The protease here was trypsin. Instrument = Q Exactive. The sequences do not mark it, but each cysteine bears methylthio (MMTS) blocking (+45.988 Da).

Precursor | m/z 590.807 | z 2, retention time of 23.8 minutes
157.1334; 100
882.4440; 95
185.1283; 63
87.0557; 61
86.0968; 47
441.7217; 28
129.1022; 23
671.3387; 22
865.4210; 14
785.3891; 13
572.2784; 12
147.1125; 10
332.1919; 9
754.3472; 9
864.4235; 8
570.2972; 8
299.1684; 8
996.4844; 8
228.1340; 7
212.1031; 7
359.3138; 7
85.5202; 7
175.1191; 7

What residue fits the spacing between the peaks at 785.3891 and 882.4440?
The gap comes to 97.0549. The residue that fits is proline (P), residue mass 97.0528.

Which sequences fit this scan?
{"ALNPNTHTANK": 0.99}

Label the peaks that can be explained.
86.10,imm(L/I)
87.06,imm(N)
129.10,y1-H2O
147.11,y1
157.13,a2
185.13,b2
212.10,NP internal
228.13,LN internal
299.17,b3
332.19,y3
441.72,y8++
570.30,y5
671.34,y6
785.39,y7
864.42,y8-H2O
865.42,y8-NH3
882.44,y8
996.48,y9

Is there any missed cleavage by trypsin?
Missed cleavages: none.

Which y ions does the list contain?
y1, y3, y5, y6, y7, y8 and y9.

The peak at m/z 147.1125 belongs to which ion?
m/z 147.1125 is labelled y1, which refers to the last residue (K), charge 1+.

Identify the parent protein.
ADP-ribosylation factor guanine nucleotide-exchange factor SEC7 (SEC7, P11075), residues 754 to 764.